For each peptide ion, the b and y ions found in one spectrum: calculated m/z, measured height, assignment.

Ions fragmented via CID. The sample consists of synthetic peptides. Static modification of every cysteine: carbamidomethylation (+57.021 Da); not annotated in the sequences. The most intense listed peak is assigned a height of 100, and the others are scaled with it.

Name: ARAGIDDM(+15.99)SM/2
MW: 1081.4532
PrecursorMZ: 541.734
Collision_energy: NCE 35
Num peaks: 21
228.146 28 b2
235.148 15 b5^2
237.090 50 y2
299.183 5 b3
350.175 7 b7^2
356.204 19 b4
384.126 15 y3
423.692 15 b8^2
467.208 88 b9^2
469.288 76 b5
499.153 24 y4
506.215 4 y9^2
584.315 41 b6
614.180 32 y5
699.342 34 b7
727.264 71 y6
784.285 4 y7
846.377 100 b8
855.322 97 y8
933.409 53 b9
1011.423 1 y9

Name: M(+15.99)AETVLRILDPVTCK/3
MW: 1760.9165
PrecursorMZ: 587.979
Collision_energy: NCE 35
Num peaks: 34
219.080 15 b2
254.133 2 y4^2
302.660 9 y5^2
307.143 4 y2
348.122 15 b3
360.173 7 y6^2
408.191 7 y3
409.215 20 b7^2
449.170 5 b4
465.758 33 b8^2
473.257 10 y8^2
507.260 11 y4
522.299 25 b9^2
548.238 20 b5
551.308 37 y9^2
579.813 60 b10^2
604.312 68 y5
607.850 39 y10^2
628.339 4 b11^2
657.384 23 y11^2
677.874 14 b12^2
707.908 82 y12^2
719.339 39 y6
728.397 9 b13^2
772.429 100 y13^2
807.948 20 y14^2
808.413 29 b14^2
817.424 9 b7
832.423 17 y7
930.508 15 b8
945.507 7 y8
1043.592 3 b9
1101.609 1 y9
1158.619 4 b10

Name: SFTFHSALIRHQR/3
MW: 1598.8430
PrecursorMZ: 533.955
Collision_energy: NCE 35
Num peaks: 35
152.092 1 y2^2
175.119 4 y1
220.622 1 y3^2
235.108 7 b2
298.672 1 y4^2
303.178 4 y2
310.645 1 b5^2
336.155 6 b3
354.161 1 b6^2
355.214 2 y5^2
411.756 2 y6^2
440.236 5 y3
446.222 2 b8^2
447.275 7 y7^2
483.224 4 b4
490.791 27 y8^2
502.764 9 b9^2
559.320 45 y9^2
596.338 1 y4
620.283 3 b5
632.855 49 y10^2
649.344 1 b11^2
683.379 100 y11^2
707.315 4 b6
709.422 2 y5
713.373 2 b12^2
756.913 1 y12^2
778.352 1 b7
822.506 2 y6
891.436 1 b8
893.543 2 y7
980.575 1 y8
1004.520 1 b9
1160.621 1 b10
1297.680 1 b11

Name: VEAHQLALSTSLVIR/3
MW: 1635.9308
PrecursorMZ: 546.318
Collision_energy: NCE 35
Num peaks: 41
175.119 6 y1
194.139 1 y3^2
219.111 1 b4^2
229.118 5 b2
250.681 2 y4^2
283.140 2 b5^2
288.203 18 y2
294.197 2 y5^2
300.155 1 b3
339.682 2 b6^2
344.721 9 y6^2
375.201 12 b7^2
387.271 57 y3
388.237 22 y7^2
431.743 79 b8^2
437.214 3 b4
444.779 15 y8^2
475.259 38 b9^2
480.298 3 y9^2
500.355 100 y4
525.783 46 b10^2
536.840 29 y10^2
565.273 3 b5
569.299 39 b11^2
587.388 81 y5
625.841 59 b12^2
669.399 1 y12^2
675.375 33 b13^2
678.357 5 b6
688.435 47 y6
704.917 19 y13^2
731.917 18 b14^2
749.394 22 b7
769.438 3 y14^2
775.467 35 y7
862.478 21 b8
888.551 8 y8
949.510 7 b9
959.588 1 y9
1050.558 1 b10
1137.590 1 b11

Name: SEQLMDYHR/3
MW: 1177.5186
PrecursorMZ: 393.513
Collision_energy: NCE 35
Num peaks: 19
156.593 1 y2^2
175.119 3 y1
217.082 28 b2
238.124 20 y3^2
295.638 6 y4^2
312.178 3 y2
345.140 4 b3
361.158 15 y5^2
417.700 33 y6^2
458.225 4 b4
475.241 5 y3
481.729 100 y7^2
502.711 1 b8^2
546.251 7 y8^2
589.265 2 b5
590.268 5 y4
704.292 3 b6
721.309 3 y5
834.393 1 y6

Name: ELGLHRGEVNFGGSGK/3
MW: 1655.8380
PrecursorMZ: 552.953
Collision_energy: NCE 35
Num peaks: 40
203.108 1 y5^2
204.134 1 y2
243.134 2 b2
275.653 1 b5^2
276.642 1 y6^2
291.166 1 y3
300.155 1 b3
333.664 1 y7^2
348.188 2 y4
353.703 1 b6^2
382.214 1 b7^2
383.198 2 y8^2
405.209 14 y5
413.239 1 b4
446.735 3 b8^2
447.719 1 y9^2
476.230 1 y10^2
496.270 4 b9^2
550.298 1 b5
552.278 3 y6
553.291 1 b10^2
554.281 8 y11^2
622.810 54 y12^2
626.825 3 b11^2
655.336 1 b12^2
666.321 19 y7
679.352 6 y13^2
683.847 1 b13^2
706.399 1 b6
707.863 100 y14^2
727.363 1 b14^2
755.873 10 b15^2
763.421 1 b7
764.405 4 y15^2
765.389 11 y8
892.464 1 b8
894.432 1 y9
951.453 4 y10
991.532 1 b9
1107.554 1 y11

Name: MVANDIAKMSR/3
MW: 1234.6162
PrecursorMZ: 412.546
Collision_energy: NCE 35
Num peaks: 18
175.119 4 y1
197.099 1 y3^2
231.116 7 b2
261.147 2 y4^2
262.151 1 y2
296.665 2 y5^2
302.153 1 b3
353.207 3 y6^2
393.191 2 y3
416.196 1 b4
422.223 2 b8^2
467.742 6 y8^2
503.261 100 y9^2
521.286 23 y4
531.223 17 b5
531.260 17 b10^2
552.795 37 y10^2
715.344 1 b7

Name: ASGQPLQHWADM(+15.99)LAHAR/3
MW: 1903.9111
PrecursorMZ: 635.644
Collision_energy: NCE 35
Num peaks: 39
192.111 1 y3^2
216.098 1 b3
246.156 2 y2
284.172 1 y5^2
344.156 5 b4
357.689 3 y6^2
383.215 3 y3
410.209 1 b8^2
415.203 1 y7^2
441.209 1 b5
450.721 1 y8^2
454.252 4 y4
503.249 9 b9^2
538.767 2 b10^2
543.761 3 y9^2
554.293 1 b6
567.336 2 y5
596.281 1 b11^2
612.291 8 y10^2
676.320 1 y11^2
682.352 1 b7
714.372 3 y6
726.340 1 b13^2
732.862 2 y12^2
761.859 1 b14^2
781.388 100 y13^2
819.411 2 b8
830.388 2 b15^2
845.418 5 y14^2
865.907 5 b16^2
873.928 12 y15^2
900.436 2 y8
917.444 2 y16^2
1005.490 1 b9
1076.527 1 b10
1086.515 1 y9
1191.554 1 b11
1223.574 1 y10
1451.674 1 b13

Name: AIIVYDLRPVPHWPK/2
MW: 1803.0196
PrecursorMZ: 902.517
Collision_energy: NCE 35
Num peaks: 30
397.281 16 b4
430.245 11 y3
472.782 13 b8^2
521.308 12 b9^2
560.344 22 b5
567.304 9 y4
619.369 10 b11^2
664.357 33 y5
675.371 24 b6
687.898 66 b12^2
704.380 11 y11^2
753.914 22 y12^2
780.938 100 b13^2
788.455 14 b7
810.456 33 y13^2
829.464 77 b14^2
860.478 74 y7
866.998 40 y14^2
944.556 48 b8
1016.579 13 y8
1129.663 54 y9
1140.678 96 b10
1237.730 2 b11
1244.690 11 y10
1374.789 41 b12
1407.753 7 y11
1506.822 4 y12
1560.869 49 b13
1619.906 5 y13
1657.921 4 b14

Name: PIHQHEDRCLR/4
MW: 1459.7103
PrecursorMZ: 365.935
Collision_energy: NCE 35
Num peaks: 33
174.605 1 b3^2
175.119 2 y1
202.116 1 y4^3
205.112 1 b5^3
211.144 4 b2
224.620 1 y3^2
238.634 3 b4^2
248.126 2 b6^3
288.203 32 y2
302.671 15 y4^2
307.164 6 b5^2
329.159 13 y7^3
338.502 3 b8^3
348.203 12 b3
360.185 41 y5^2
371.685 1 b6^2
371.845 1 y8^3
391.845 1 b9^3
417.532 100 y9^3
424.706 18 y6^2
429.199 4 b7^2
429.540 4 b10^3
448.234 2 y3
455.226 55 y10^3
476.262 1 b4
493.235 21 y7^2
507.249 1 b8^2
557.265 14 y8^2
587.265 1 b9^2
604.335 1 y4
613.320 1 b5
625.794 2 y9^2
848.404 1 y6

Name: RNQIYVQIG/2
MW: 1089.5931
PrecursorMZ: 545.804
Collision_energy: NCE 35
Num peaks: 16
189.123 5 y2
271.151 1 b2
317.182 5 y3
387.716 3 b6^2
399.210 1 b3
416.250 3 y4
451.746 9 b7^2
508.288 100 b8^2
512.294 3 b4
579.314 3 y5
675.357 5 b5
692.398 1 y6
774.426 11 b6
820.456 1 y7
902.484 21 b7
934.499 1 y8

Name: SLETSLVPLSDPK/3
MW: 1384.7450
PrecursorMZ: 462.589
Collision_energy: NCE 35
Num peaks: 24
147.113 1 y1
180.100 1 y3^2
201.123 10 b2
223.616 1 y4^2
244.166 1 y2
280.158 1 y5^2
328.684 31 y6^2
330.166 4 b3
359.193 1 y3
378.219 3 y7^2
431.214 3 b4
446.225 2 y4
478.277 3 y9^2
518.246 1 b5
528.800 12 y10^2
559.309 1 y5
593.322 100 y11^2
631.330 7 b6
649.864 1 y12^2
656.361 18 y6
730.398 3 b7
755.430 1 y7
827.451 1 b8
868.514 1 y8

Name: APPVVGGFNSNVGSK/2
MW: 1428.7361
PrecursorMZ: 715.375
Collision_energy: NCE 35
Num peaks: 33
234.145 1 y2
266.150 4 b3
291.166 5 y3
353.180 1 y7^2
365.218 14 b4
390.235 2 y4
426.714 1 y8^2
455.225 1 y9^2
464.287 34 b5
483.736 1 y10^2
504.278 2 y5
521.308 14 b6
533.270 2 y11^2
578.330 5 b7
582.804 1 y12^2
591.310 5 y6
631.330 49 y13^2
679.857 54 y14^2
705.353 9 y7
725.398 5 b8
839.441 3 b9
852.421 9 y8
909.442 29 y9
926.473 2 b10
966.464 100 y10
1040.516 2 b11
1065.532 42 y11
1139.584 10 b12
1164.601 6 y12
1196.606 2 b13
1261.654 64 y13
1283.638 2 b14
1358.706 1 y14